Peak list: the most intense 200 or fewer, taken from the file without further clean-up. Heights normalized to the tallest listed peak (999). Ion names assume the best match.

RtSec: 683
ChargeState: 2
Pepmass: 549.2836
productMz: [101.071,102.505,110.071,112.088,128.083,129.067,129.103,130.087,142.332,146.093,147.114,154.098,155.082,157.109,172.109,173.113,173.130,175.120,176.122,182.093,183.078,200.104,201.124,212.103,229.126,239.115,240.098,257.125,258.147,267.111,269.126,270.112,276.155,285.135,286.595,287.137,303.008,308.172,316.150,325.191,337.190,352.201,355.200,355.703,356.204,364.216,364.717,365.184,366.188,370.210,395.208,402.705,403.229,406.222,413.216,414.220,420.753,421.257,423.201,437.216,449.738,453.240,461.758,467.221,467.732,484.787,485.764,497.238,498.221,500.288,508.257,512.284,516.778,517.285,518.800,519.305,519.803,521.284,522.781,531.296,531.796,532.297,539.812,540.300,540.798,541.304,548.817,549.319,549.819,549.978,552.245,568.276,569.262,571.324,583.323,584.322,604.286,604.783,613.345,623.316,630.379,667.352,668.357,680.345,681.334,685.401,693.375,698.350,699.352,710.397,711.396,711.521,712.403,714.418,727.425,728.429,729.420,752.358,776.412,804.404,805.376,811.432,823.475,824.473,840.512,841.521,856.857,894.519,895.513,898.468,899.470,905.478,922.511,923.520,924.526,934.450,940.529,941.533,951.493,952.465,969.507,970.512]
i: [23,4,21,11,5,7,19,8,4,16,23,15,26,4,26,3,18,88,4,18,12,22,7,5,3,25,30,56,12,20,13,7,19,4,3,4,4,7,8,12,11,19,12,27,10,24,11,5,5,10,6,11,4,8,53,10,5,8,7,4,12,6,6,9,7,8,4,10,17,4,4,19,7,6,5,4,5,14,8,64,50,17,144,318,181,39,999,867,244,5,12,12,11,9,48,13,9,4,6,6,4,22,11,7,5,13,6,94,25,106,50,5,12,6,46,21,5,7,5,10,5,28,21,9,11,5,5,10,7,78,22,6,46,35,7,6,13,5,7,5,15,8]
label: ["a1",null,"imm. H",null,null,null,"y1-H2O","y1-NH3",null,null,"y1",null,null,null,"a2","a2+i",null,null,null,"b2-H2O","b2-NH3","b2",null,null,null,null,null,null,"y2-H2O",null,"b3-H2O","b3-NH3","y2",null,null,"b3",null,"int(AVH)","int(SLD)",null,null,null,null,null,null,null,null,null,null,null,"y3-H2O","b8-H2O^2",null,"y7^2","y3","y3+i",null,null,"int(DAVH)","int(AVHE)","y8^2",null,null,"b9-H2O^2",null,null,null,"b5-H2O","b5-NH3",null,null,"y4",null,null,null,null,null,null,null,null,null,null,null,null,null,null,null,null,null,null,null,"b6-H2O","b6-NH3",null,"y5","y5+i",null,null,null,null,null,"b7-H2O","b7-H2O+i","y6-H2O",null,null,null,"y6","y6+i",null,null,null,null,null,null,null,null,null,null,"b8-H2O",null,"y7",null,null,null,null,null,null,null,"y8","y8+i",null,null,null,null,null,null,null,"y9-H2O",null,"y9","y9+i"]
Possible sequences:
1) QASLDAVHEK 99%
PTMs: none
Monoisotopic mass: 1096.5513 Da
Precursor error: +1.2 ppm
Cleavages seen: 9 of 9
From protein: DUF1156 domain-containing protein (GFC01_12360, A0A6N7ISJ9)
Position in protein: 40-49
Likely co-fragmented peptide: QQIPARVER, charge 2, m/z 548.82; its peaks: y1 175.120, b2 257.125, b3 370.210, y3 403.229, y6 727.425, y7 840.512, b8 922.511

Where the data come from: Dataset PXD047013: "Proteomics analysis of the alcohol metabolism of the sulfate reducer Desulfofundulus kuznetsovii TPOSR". The sample originates from Desulfofundulus sp. TPOSR. Conditions of this sample: strain: TPOSR (DSM 110707); genome: GCF_011393055.1; material: cells; treatment: lactate (20 mM) as electron donor; time: mid-exponential phase. Enzyme used for proteolysis: trypsin. The instrument was Orbitrap Exploris 480, and the fragmentation method was HCD.